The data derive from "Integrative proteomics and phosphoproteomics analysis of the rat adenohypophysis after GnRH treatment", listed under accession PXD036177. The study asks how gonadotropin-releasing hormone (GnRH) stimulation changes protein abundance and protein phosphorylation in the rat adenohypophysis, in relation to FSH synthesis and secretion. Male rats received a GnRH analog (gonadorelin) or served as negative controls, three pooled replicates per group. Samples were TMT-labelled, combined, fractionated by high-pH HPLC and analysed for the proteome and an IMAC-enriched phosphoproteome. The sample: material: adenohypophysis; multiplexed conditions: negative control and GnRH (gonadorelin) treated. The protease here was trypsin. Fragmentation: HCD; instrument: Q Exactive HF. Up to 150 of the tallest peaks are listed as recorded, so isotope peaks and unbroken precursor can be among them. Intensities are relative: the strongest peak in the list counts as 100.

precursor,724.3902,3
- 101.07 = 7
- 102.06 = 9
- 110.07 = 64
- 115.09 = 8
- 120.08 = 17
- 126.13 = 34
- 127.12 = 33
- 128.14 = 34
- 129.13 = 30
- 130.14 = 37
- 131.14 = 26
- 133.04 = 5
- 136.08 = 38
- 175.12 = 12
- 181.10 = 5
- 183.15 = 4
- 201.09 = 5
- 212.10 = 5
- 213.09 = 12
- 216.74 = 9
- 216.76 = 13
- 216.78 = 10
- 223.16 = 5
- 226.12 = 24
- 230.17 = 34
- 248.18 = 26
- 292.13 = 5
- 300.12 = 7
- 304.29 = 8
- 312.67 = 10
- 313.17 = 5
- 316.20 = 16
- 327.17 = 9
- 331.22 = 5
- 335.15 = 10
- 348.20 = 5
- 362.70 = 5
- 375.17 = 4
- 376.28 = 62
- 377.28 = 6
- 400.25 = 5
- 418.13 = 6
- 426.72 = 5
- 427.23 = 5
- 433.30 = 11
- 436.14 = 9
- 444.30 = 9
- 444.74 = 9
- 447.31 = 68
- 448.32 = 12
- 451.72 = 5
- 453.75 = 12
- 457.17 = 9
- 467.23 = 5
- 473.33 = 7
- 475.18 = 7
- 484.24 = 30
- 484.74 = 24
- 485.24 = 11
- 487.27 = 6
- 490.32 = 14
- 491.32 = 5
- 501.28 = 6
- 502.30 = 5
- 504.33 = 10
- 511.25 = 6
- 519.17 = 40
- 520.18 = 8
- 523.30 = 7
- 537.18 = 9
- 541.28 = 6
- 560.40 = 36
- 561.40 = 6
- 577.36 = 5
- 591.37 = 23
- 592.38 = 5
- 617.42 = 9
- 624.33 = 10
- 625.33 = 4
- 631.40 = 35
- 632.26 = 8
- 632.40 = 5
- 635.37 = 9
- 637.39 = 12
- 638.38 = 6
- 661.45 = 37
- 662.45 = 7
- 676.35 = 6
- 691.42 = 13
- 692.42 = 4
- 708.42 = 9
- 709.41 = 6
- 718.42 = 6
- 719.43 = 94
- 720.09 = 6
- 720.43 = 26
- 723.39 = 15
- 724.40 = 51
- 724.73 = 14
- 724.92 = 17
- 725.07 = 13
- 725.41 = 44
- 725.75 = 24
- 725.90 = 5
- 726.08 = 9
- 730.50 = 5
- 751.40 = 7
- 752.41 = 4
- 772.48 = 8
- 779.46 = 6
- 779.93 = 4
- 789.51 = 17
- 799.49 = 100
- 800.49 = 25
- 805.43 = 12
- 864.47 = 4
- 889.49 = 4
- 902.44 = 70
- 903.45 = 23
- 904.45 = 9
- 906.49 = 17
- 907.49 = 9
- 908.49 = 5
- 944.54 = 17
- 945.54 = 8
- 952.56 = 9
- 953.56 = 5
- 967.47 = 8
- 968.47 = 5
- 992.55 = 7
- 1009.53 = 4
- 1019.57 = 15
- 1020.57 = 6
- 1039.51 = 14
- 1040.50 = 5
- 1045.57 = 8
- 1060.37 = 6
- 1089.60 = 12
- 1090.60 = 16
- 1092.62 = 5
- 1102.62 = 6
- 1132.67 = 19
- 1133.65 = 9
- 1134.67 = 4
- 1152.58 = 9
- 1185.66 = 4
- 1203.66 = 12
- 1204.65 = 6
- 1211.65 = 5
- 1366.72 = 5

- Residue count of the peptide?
  It contains 16 residues.

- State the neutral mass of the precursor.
  Neutral mass: 2170.149 Da; formula: (m/z − 1.00728) × 3.

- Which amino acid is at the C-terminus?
  R, that is, arginine.

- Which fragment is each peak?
  175.12: y(1) +R, 335.15: y(2) +C(cam), 676.35: y(5) +IVE, 902.44: y(7) +PE, 451.72: y(7)²⁺, 1039.51: y(8) +H, 1152.58: y(9) +L, 1366.72: y(11) +TI, 577.36: b(3) +(tmt)-FTV, 805.43: b(5) +NN, 906.49: b(6) +T, 1019.57: b(7) +I, 1132.67: b(8) +L, 635.37: b(9)²⁺ +H, 511.25: y(8)-H2O²⁺, 624.33: y(10)-H2O²⁺, 348.20: int(LHP), 102.06: imm E, 110.07: imm H, 120.08: imm F, 133.04: imm C(cam), 230.17: whole tag, 126.13: reporter ion, 127.12: reporter ion, 128.14: reporter ion, 129.13: reporter ion, 130.14: reporter ion, 131.14: reporter ion, 903.45: y(7) iso1, 904.45: y(7) iso2, 907.49: b(6) iso1, 1020.57: b(7) iso1

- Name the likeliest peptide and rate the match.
  (tmt)-FTVNNTILHPEIVEC(cam)R
Estimated probability: 0.99
Next best: none